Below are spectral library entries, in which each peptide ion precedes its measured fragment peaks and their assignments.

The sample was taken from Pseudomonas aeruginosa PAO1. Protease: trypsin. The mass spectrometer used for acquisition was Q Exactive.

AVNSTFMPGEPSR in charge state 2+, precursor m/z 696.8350
166.119	6.0
171.112	14.7 b2
175.119	25.0 y1
191.117	14.8
215.139	26.0
238.634	7.9
285.154	14.6 b3
359.203	38.8 y3
518.244	29.1
642.318	100.0 y6
773.361	38.7 y7
818.357	12.0
920.427	75.9 y8
1021.492	14.2
1108.513	15.0 y10
1148.484	11.7
How sure: confident

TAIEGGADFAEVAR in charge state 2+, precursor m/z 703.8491
158.093	6.0 y1-NH3
173.091	43.1 b2
175.118	12.7 y1
185.164	32.7
187.107	51.4
213.158	8.2
215.102	86.3
215.138	25.7
243.134	9.9
244.093	8.3 internal-EGG
246.156	8.0 y2
286.173	10.7 b3
288.118	8.1
289.160	25.9
328.185	48.1
481.194	8.5
545.300	9.9 y5
563.233	9.4
574.289	46.4
692.270	10.6
692.370	25.2 y6
693.270	19.6
737.349	57.4
807.390	12.5 y7
866.397	23.4
892.532	10.5
935.462	19.2 y9
948.319	8.3
980.438	89.2
992.477	100.0 y10
1079.503	28.0
1121.522	71.7 y11
1234.608	10.4 y12
How sure: confident

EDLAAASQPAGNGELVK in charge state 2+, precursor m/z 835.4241
175.119	37.3
185.128	4.6 internal-LA
200.139	15.3
227.065	5.8 b2-H2O
228.134	11.5
245.076	30.7 b2
271.093	5.8
300.158	8.9
316.113	13.1
340.150	23.4 b3-H2O
358.161	24.9 b3
371.192	5.6 internal-DLAA
383.192	5.0
387.147	8.9
411.185	20.7 b4-H2O
429.199	15.6 b4
442.227	4.7
482.224	15.0 b5-H2O
500.235	13.7 b5
571.270	6.1 b6
639.309	13.0
659.370	5.0 y6
716.394	16.3 y7
738.376	4.9
766.347	4.9
787.431	5.7 y8
813.895	4.6
825.889	12.8
826.388	32.8
831.471	19.4
838.327	19.8
867.463	6.5 y9-NH3
884.482	100.0 y9
995.515	13.3 y10-NH3
1002.444	8.6
1099.574	23.5 y11
1170.611	27.7 y12
1241.658	20.2 y13
1467.692	6.5
1708.909	5.1
How sure: confident